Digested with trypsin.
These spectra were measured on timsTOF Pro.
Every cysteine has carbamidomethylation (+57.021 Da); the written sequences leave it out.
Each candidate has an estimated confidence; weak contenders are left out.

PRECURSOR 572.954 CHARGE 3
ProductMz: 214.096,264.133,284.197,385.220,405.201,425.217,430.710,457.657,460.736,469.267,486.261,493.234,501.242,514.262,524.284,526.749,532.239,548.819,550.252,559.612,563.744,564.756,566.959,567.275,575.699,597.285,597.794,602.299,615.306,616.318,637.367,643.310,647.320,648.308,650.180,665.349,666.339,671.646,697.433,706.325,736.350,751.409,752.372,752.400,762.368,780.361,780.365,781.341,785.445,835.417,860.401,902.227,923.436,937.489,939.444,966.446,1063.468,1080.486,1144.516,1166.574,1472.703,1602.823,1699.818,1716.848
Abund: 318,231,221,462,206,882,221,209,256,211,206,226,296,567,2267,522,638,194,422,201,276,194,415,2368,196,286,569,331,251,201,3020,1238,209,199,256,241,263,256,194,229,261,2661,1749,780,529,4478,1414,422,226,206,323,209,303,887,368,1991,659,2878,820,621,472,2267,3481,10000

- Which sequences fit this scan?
  DLREEHWNLVYSR
Conf.: 0.99

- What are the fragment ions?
  425.217 (y(3)) | 524.284 (y(4)) | 637.367 (y(5)) | 751.409 (y(6)) | 937.489 (y(7)) | 602.299 (y(9)^2) | 385.220 (b(3)) | 514.262 (b(4)) | 643.310 (b(5)) | 780.365 (b(6)) | 966.446 (b(7)) | 1080.486 (b(8)) | 597.285 (b(9)^2) | 460.736 (y(7)-NH3^2) | 1063.468 (b(8)-NH3) | 532.239 (b(8)-NH3^2) | 615.306 (a(5)) | 752.372 (a(6)) | 567.275 (p-NH3^3) | 1716.848 (p)

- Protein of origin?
  Acylamino-acid-releasing enzyme (CCNA_03839, A0A0H3CEH6), residues 645 to 657.

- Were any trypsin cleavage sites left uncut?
  The number of missed sites is 1: after R3.